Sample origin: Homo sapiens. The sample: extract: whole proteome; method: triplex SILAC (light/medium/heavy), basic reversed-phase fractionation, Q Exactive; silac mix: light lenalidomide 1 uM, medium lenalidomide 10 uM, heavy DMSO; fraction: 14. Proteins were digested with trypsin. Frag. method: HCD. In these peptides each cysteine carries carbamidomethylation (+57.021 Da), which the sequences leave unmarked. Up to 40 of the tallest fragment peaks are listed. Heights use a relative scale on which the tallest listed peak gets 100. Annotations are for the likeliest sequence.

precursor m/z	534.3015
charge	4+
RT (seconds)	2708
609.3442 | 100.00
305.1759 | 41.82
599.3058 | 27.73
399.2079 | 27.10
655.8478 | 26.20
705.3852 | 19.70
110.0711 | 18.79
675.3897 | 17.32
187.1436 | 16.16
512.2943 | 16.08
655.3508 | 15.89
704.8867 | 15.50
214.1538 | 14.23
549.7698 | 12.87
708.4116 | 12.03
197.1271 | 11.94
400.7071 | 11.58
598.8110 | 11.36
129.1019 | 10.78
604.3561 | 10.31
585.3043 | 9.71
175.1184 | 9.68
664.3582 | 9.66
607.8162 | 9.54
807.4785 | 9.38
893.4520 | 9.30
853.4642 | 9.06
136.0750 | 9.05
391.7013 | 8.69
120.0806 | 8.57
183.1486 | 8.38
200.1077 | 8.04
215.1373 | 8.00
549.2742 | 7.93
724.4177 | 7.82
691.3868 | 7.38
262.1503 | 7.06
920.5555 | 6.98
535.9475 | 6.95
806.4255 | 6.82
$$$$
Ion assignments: [(175.1184, "y1 +R"), (262.1503, "y2 +S"), (399.2079, "y3 +H"), (200.1077, "y3^2"), (512.2943, "y4 +L"), (609.3442, "y5 +P"), (305.1759, "y5^2"), (708.4116, "y6 +V"), (807.4785, "y7 +V"), (920.5555, "y8 +L"), (599.3058, "b6"), (607.8162, "b12^2"), (664.3582, "b13^2 +L"), (691.3868, "y6-NH3"), (549.2742, "b11-H2O^2"), (549.7698, "b11-NH3^2"), (598.8110, "b12-H2O^2"), (655.3508, "b13-H2O^2"), (655.8478, "b13-NH3^2"), (704.8867, "b14-H2O^2"), (214.1538, "a2"), (197.1271, "VP internal"), (110.0711, "immonium H"), (705.3852, "b14-H2O^2 13C")]
Candidates:
1. QLGGKDGPPHQVLVVPLHSR (probable)
Modified residues: none; Calculated monoisotopic mass: 2133.1807 Da; Intensity explained: 74%; Protein: Pre-rRNA-processing protein TSR1 homolog (TSR1, Q2NL82); Residues the ladder does not order: Q1-D6, G7-V12